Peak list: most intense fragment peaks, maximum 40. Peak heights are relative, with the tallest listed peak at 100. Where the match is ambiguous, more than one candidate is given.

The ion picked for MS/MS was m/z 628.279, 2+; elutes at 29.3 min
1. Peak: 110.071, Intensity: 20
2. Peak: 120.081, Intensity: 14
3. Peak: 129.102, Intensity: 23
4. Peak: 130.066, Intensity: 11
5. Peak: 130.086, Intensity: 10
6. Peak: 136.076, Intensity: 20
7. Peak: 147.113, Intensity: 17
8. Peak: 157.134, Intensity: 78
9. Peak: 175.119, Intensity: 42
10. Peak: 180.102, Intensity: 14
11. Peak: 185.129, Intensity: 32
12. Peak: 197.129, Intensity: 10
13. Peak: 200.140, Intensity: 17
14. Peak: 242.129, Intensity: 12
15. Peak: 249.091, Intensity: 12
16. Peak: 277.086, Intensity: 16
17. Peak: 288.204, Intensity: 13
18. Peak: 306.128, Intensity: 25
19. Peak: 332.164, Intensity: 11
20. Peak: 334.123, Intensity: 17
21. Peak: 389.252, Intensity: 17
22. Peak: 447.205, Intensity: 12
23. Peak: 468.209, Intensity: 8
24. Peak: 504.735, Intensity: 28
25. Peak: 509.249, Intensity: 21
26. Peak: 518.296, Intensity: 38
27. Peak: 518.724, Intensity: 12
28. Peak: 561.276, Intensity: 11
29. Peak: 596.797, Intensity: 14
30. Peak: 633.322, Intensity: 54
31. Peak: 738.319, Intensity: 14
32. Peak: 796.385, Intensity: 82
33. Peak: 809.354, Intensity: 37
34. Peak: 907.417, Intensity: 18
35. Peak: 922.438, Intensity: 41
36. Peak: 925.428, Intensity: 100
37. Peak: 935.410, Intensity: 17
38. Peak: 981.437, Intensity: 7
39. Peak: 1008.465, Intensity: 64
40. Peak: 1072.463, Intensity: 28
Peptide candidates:
  M[Oxidation]WLANDGNYR (confidence 99%)
PTMs: oxidation on M1
Matched intensity: 22%
Bond coverage: 5 of 9
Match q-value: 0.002
Observed mass: 1254.543 Da
Order not fixed by the main ion series: M1-W2, N5-D6, G7-Y9
Marked peaks:
175.119  y_1
509.249  y_4
738.319  y_6
809.354  y_7
922.438  y_8
334.123  b_2
447.205  b_3
306.128  a_2
136.076  Imm-Y

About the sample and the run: Digestion: trypsin. Frag. method: HCD.